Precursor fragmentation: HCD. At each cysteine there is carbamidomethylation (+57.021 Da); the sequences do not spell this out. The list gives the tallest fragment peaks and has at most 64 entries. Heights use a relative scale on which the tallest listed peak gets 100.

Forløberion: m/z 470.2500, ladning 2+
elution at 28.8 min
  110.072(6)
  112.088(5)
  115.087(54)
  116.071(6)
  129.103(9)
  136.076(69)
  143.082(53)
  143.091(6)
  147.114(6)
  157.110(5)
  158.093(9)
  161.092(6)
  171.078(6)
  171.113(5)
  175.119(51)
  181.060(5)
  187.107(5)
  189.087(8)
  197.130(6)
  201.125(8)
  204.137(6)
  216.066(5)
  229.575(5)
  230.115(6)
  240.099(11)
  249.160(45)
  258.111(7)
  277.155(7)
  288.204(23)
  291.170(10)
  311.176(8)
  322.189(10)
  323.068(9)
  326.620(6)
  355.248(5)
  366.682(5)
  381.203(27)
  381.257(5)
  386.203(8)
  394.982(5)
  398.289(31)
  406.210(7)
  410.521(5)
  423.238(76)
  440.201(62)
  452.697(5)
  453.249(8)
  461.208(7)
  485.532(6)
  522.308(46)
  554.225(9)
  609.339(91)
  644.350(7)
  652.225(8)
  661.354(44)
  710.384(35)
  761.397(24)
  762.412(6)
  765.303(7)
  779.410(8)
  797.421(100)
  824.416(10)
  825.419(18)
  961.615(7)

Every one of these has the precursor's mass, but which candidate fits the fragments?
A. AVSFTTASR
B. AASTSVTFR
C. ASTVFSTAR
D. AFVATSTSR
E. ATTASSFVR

Option B.

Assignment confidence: 0.99
Marked peaks: 175.119 = y1 | 322.189 = y2 | 423.238 = y3 | 522.308 = y4 | 609.339 = y5 | 710.384 = y6 | 797.421 = y7 | 143.082 = b2 | 230.115 = b3 | 157.110 = y1-H2O | 158.093 = y1-NH3 | 406.210 = y3-NH3 | 779.410 = y7-H2O | 115.087 = a2 | 161.092 = int(ST-CO) | 171.078 = int(ST-H2O) | 187.107 = int(SV) | 189.087 = int(ST) | 201.125 = int(VT) | 112.088 = imm R-NH3